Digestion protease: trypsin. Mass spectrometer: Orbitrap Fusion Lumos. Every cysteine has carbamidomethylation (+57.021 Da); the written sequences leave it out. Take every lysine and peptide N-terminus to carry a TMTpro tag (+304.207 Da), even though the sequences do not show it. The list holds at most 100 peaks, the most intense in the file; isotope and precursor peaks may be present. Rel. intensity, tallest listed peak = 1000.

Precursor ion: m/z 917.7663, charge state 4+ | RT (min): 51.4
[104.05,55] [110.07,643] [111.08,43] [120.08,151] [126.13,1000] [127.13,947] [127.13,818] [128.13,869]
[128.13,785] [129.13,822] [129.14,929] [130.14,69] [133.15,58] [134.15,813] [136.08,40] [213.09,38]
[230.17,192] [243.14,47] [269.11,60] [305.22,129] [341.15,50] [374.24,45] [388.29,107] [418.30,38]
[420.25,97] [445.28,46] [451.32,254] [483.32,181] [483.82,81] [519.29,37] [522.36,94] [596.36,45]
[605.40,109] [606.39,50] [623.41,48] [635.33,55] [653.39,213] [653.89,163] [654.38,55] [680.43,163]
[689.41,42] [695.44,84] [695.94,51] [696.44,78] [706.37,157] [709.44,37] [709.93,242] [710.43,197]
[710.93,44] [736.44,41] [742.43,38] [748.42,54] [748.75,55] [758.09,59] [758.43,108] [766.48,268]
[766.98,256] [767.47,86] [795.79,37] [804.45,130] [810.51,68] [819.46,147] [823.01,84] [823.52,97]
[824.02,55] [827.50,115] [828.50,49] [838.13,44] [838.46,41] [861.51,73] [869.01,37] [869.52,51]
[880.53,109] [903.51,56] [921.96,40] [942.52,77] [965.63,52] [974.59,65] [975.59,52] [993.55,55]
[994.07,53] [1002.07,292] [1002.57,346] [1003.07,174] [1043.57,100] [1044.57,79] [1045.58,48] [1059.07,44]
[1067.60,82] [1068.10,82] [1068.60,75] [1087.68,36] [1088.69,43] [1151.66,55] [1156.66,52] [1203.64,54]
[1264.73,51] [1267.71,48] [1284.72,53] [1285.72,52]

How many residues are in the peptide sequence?
It has 24 residues.

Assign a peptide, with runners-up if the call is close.
DLKPENILLNEDMHIQITDFGTAK, probability 0.99

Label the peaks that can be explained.
104.05 M immonium, 110.07 H immonium, 111.08 H immonium iso1, 120.08 F immonium, 126.13 reporter, 127.13 reporter, 127.13 reporter, 128.13 reporter, 128.13 reporter, 129.13 reporter, 129.14 reporter, 130.14 reporter, 133.15 reporter, 134.15 reporter, 269.11 internal MH, 305.22 tag ion, 341.15 internal PEN, 420.25 b1+, 451.32 y1+, 483.32 b3++, 483.82 b3++ iso1, 522.36 y2+, 596.36 b5++, 605.40 y3-H2O+, 623.41 y3+, 653.39 b6++, 653.89 b6++ iso1, 680.43 y4+, 709.93 b7++, 710.43 b7++ iso1, 710.93 b7++ iso2, 766.48 b8++, 766.98 b8++ iso1, 767.47 b8++ iso2, 823.01 b9++, 823.52 b9++ iso1, 824.02 b9++ iso2, 827.50 y5+, 828.50 y5+ iso1, 838.13 b16+++, 942.52 y6+, 965.63 b3+, 993.55 b12-NH3++, 1002.07 b12++, 1002.57 b12++ iso1, 1003.07 b12++ iso2, 1043.57 y7+, 1044.57 y7+ iso1, 1045.58 y7+ iso2, 1059.07 b13-NH3++, 1067.60 b13++, 1068.10 b13++ iso1, 1068.60 b13++ iso2, 1156.66 y8+, 1267.71 y9-NH3+, 1284.72 y9+, 1285.72 y9+ iso1